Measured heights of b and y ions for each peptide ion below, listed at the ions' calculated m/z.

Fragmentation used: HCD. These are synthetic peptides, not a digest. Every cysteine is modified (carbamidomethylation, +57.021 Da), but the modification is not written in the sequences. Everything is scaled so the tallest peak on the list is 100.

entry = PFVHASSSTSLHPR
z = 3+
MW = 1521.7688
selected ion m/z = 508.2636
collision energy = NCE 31
    175.119,14 y1
    205.119,22 y3^2+
    241.132,6 b4^2+
    245.128,61 b2
    272.172,73 y2
    276.650,3 b5^2+
    305.177,19 y5^2+
    320.166,11 b6^2+
    344.197,13 b3
    355.701,10 y6^2+
    363.682,4 b7^2+
    399.217,5 y7^2+
    409.231,69 y3
    442.733,4 y8^2+
    457.722,5 b9^2+
    481.256,16 b4
    486.249,13 y9^2+
    521.767,16 y10^2+
    522.315,37 y4
    552.293,13 b5
    590.297,100 y11^2+
    609.347,58 y5
    626.309,6 b12^2+
    639.325,6 b6
    639.831,40 y12^2+
    710.394,28 y6
    713.365,21 y13^2+
    726.357,6 b7
    797.426,20 y7
    813.389,12 b8
    884.458,21 y8
    971.490,27 y9
    1001.469,12 b10
    1042.528,31 y10
    1114.553,4 b11

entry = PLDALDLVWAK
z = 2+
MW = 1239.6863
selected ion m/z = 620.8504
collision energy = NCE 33
    147.113,22 y1
    211.144,58 b2
    218.150,25 y2
    326.171,59 b3
    397.208,32 b4
    404.229,69 y3
    503.298,17 y4
    510.292,7 b5
    616.382,22 y5
    625.319,17 b6
    731.409,31 y6
    738.403,13 b7
    837.472,10 b8
    844.493,25 y7
    915.530,28 y8
    1030.557,100 y9
    1143.641,46 y10

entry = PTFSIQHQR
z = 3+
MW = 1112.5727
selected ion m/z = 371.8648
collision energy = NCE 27
    175.119,73 y1
    199.108,22 b2
    220.622,13 y3^2+
    303.178,45 y2
    341.193,26 y5^2+
    384.709,52 y6^2+
    433.208,21 b4
    440.236,85 y3
    458.243,100 y7^2+
    568.295,63 y4
    681.379,20 y5
    768.411,62 y6

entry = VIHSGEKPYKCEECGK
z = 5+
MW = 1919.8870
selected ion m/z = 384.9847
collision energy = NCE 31
    147.113,32 y1
    204.134,44 y2
    350.219,9 b3
    364.165,73 y3
    390.835,38 y9^3+
    391.644,7 y6^2+
    455.691,21 y7^2+
    493.208,30 y4
    524.566,27 y13^3+
    537.223,34 y8^2+
    570.252,39 y14^3+
    585.750,100 y9^2+
    622.250,26 y5
    649.797,13 y10^2+
    782.281,76 y6
    786.345,12 y13^2+
    910.376,42 y7
    1073.439,21 y8
    1170.492,16 y9

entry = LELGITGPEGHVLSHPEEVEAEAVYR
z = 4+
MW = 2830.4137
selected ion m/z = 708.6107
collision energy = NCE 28
    175.119,7 y1
    243.134,22 b2
    356.218,49 b3
    437.251,3 y3
    508.288,8 y4
    637.330,10 y5
    641.318,6 y17^3+
    646.312,46 y11^2+
    658.864,61 b13^2+
    708.692,100 b20^3+
    714.841,7 y12^2+
    716.683,12 y19^3+
    735.691,39 y20^3+
    769.373,33 y21^3+
    770.910,8 b15^2+
    814.899,7 y14^2+
    826.075,82 y23^3+
    864.434,9 y15^2+
    883.957,6 b17^2+
    906.784,13 y25^3+
    932.963,11 y16^2+
    936.479,5 y8
    948.479,12 b18^2+
    961.474,15 y17^2+
    1065.521,5 y9
    1074.521,13 y19^2+
    1103.032,12 y20^2+
    1291.616,10 y11

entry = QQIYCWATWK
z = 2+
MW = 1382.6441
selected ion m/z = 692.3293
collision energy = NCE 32
    147.113,35 y1
    257.124,37 b2
    333.192,54 y2
    346.182,5 y5^2+
    370.208,11 b3
    426.197,4 y6^2+
    434.240,62 y3
    505.277,36 y4
    507.729,5 y7^2+
    533.272,5 b4
    691.356,44 y5
    851.387,75 y6
    1014.450,100 y7
    1127.534,42 y8

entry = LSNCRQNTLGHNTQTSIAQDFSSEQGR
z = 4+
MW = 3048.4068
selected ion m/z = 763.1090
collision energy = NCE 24
    175.119,1 y1
    232.140,3 y2
    360.199,3 y3
    405.691,1 y7^2+
    489.242,2 y4
    527.233,3 y9^2+
    542.258,2 b14^3+
    544.269,1 b9^2+
    562.752,2 y10^2+
    575.941,1 b15^3+
    576.274,11 y5
    604.952,1 b16^3+
    631.298,1 b5
    642.646,1 b17^3+
    663.306,20 y6
    666.325,2 b18^3+
    747.354,3 b20^3+
    759.357,5 b6
    764.360,100 y21^3+
    810.374,11 y7
    812.884,3 b14^2+
    825.387,1 b22^3+
    854.398,2 b23^3+
    863.408,4 b15^2+
    884.908,1 y16^2+
    906.924,12 b16^2+
    925.401,12 y8
    950.438,2 y25^3+
    963.466,11 b17^2+
    998.984,9 b18^2+
    1053.460,7 y9
    1063.014,3 b19^2+
    1120.527,7 b20^2+
    1124.497,3 y10

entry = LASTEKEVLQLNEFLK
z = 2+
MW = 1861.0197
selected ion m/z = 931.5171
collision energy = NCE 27
    147.113,42 y1
    185.128,30 b2
    260.197,52 y2
    272.160,15 b3
    373.208,6 b4
    407.265,56 y3
    502.251,33 b5
    536.308,28 y4
    550.303,11 b10^2+
    606.845,7 b11^2+
    630.346,21 b6
    650.351,54 y5
    663.867,14 b12^2+
    680.895,26 y11^2+
    728.388,63 b13^2+
    745.417,17 y12^2+
    759.388,69 b7
    763.435,55 y6
    795.940,28 y13^2+
    801.922,10 b14^2+
    839.457,81 y14^2+
    858.457,83 b8
    858.464,83 b15^2+
    874.975,31 y15^2+
    891.493,71 y7
    971.541,58 b9
    1004.578,100 y8
    1099.599,29 b10
    1103.646,60 y9
    1212.683,24 b11
    1232.688,87 y10
    1326.726,11 b12
    1360.783,45 y11
    1455.769,15 b13
    1489.826,16 y12
    1602.837,14 b14
    1677.906,7 y14
    1715.921,8 b15